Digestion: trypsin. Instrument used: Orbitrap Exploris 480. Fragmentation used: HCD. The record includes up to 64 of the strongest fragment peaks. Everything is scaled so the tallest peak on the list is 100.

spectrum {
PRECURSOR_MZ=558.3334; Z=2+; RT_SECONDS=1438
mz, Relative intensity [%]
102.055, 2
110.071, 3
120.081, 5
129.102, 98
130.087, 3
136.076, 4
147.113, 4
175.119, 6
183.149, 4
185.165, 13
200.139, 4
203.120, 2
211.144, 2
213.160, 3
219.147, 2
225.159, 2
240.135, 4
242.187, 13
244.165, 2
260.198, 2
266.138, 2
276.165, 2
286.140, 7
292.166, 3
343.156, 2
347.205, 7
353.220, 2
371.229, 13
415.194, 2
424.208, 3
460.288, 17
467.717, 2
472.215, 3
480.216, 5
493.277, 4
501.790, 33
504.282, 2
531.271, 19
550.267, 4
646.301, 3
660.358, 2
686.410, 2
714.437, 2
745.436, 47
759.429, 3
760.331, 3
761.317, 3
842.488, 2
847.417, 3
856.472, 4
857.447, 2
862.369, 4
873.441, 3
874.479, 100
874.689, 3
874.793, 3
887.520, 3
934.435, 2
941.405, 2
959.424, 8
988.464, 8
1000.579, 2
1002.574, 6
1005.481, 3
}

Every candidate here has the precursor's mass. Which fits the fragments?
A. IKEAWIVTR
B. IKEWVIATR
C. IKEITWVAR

Option: B; peptide: IKEWVIATR.

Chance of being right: 0.99
Identified fragments: {"175.119": "y1+", "276.165": "y2+", "347.205": "y3+", "460.288": "y4+", "745.436": "y6+", "874.479": "y7+", "1002.574": "y8+", "501.790": "y8++", "242.187": "b2+", "371.229": "b3+", "856.472": "y7-H2O+", "857.447": "y7-NH3+", "493.277": "y8-NH3++", "225.159": "b2-NH3+", "353.220": "b3-H2O+", "102.055": "imm(E)"}
Probably mixed in: VIYKPLPTDDPMQR (3+), giving b2+ 213.160, y4+ 531.271, y5+ 646.301, y7+ 862.369, y8+ 959.424